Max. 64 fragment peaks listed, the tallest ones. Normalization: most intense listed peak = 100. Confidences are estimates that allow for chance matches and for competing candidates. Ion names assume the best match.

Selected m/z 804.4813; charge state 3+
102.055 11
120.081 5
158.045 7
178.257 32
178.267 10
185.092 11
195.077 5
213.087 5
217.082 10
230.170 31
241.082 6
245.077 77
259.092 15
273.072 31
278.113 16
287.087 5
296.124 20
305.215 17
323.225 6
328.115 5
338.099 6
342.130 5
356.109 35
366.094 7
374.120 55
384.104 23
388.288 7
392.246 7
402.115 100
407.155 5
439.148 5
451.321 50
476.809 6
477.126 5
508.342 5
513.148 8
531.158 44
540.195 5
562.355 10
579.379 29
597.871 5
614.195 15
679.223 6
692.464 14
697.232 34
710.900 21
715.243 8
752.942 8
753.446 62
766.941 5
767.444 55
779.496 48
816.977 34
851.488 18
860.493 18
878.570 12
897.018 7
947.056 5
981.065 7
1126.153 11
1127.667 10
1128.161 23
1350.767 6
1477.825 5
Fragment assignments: 451.321: y1; 579.379: y2; 692.464: y3; 779.496: y4; 878.570: y5; 392.246: b1; 476.809: b3(2+); 597.871: b5(2+); 710.900: b7(2+); 767.444: b8(2+); 816.977: b9(2+); 860.493: b10(2+); 981.065: b12(2+); 562.355: y2-NH3; 851.488: b10-H2O(2+); 338.099: int(ED(-18.01)E-H2O); 356.109: int(ED(-18.01)E); 102.055: imm. E; 305.215: cleaved tag
Likeliest peptide: (+304.21)-SK(+304.21)QLED(-18.01)ELVSLQK(+304.21) [0.50]; alternatively (+304.21)-SK(+304.21)QLEDE(-18.01)LVSLQK(+304.21) [0.35]; alternatively anything else [0.15]
From protein: Tropomyosin alpha-1 chain (Tpm1, P58771)
Position in protein: 36-48
Taxon: Mus musculus

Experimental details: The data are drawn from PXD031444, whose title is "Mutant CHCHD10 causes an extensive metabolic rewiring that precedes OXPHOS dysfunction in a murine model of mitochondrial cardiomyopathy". Organism: Mus musculus. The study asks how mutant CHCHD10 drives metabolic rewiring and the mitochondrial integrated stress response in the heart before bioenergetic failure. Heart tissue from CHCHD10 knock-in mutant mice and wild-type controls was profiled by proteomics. The proteins were cleaved with trypsin. Spectra were recorded on Orbitrap Fusion Lumos using HCD fragmentation.